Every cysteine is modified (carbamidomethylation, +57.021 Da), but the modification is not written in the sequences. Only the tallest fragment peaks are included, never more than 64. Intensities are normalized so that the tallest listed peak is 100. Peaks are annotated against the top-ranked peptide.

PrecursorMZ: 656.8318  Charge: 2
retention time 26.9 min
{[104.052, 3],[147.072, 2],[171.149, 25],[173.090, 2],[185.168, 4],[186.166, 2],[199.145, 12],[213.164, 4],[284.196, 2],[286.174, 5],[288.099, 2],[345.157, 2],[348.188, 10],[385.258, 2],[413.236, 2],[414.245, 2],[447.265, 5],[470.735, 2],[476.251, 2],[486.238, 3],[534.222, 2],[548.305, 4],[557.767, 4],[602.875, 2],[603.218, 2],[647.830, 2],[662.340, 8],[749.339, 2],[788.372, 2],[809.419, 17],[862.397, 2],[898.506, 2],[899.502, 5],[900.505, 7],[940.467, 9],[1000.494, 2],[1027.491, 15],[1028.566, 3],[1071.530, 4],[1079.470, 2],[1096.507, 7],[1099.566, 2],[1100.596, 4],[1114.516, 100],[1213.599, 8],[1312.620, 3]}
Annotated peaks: y3+ +SNK (348.19) | y4+ +V (447.27) | y5+ +T (548.31) | y6+ +N (662.34) | y7+ +F (809.42) | y8+ +M (940.47) | y8++ (470.74) | y9+ +S (1027.49) | y10+ +S (1114.52) | y10++ (557.77) | y11+ +V (1213.60) | b2+ +VV (199.15) | b3+ +S (286.17) | y10-H2O+ (1096.51) | b5-H2O+ (486.24) | a2+ (171.15) | parent-H2O++ (647.83) | Imm-M (104.05)
Likeliest peptide: VVSSMFNTVSNK
Certainty: firm, 99%
Chemical formula: C56H93N15O19S
Calculated monoisotopic mass: 1311.6493 Da
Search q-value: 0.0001
From protein: UDP-glucose 6-dehydrogenase (CEY00_Acc05786, A0A2R6RKH1)
Position in protein: 314-325
Measured neutral mass: 1311.649 Da
Order not shown by the fragments: S10-K12

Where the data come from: Sample: Actinidia chinensis. The digest was prepared with trypsin. Spectra from TripleTOF 6600.